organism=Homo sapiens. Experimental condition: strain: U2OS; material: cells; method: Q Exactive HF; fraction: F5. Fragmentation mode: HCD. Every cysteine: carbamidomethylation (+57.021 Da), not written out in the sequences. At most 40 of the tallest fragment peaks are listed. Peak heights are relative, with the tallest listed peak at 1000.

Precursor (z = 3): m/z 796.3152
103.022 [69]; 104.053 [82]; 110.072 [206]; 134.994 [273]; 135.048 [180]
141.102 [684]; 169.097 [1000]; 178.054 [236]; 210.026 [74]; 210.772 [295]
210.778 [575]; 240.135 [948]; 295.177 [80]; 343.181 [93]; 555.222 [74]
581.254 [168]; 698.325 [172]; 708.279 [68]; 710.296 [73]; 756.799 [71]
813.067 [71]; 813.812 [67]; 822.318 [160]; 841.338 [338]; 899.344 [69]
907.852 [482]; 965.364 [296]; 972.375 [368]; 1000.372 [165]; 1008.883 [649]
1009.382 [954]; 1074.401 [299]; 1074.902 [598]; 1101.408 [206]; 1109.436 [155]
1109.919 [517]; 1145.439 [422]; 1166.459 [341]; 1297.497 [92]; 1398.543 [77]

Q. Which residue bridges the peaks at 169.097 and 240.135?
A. Observed 71.038, residue mass 71.037, matched to alanine (A).

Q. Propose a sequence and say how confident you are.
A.
1. PAAMSN(+0.98)GNMNTMGHMMEMMGSR, 98%

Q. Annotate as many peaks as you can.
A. b2 = 169.097 | y18++ M+1 = 1009.382 | b3 = 240.135 | a2 = 141.102 | y18++ = 1008.883 | y19++ M+1 = 1074.902 | y20++ = 1109.919 | y16++ = 907.852 | y21++ = 1145.439 | y8 = 972.375 | y10 = 1166.459 | y7 = 841.338 | y19++ = 1074.401 | y17++ = 965.364 | y20-NH3++ = 1101.408 | imm. H = 110.072 | y5 = 581.254 | y18-NH3++ = 1000.372 | y14++ = 822.318 | y9 = 1109.436 | y11 = 1297.497 | imm. M = 104.053 | y12 = 1398.543 | y9++ = 555.222 | y6 = 710.296 | y13++ = 756.799 | y16-NH3++ = 899.344 | b14++ = 708.279 | y14-NH3++ = 813.812

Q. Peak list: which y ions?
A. y5, y6, y7, y8, y9, y10, y11, y12, y13, y14, y16, y17, y18, y19, y20 and y21.

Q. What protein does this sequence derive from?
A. Cyclic AMP-responsive element-binding protein 5 (CREB5, Q02930), residues 244 to 265.

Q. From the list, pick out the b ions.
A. b2, b3 and b14.

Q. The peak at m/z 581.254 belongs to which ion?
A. The peak at m/z 581.254 is y5: the last 5 residues (MMGSR), charge 1+.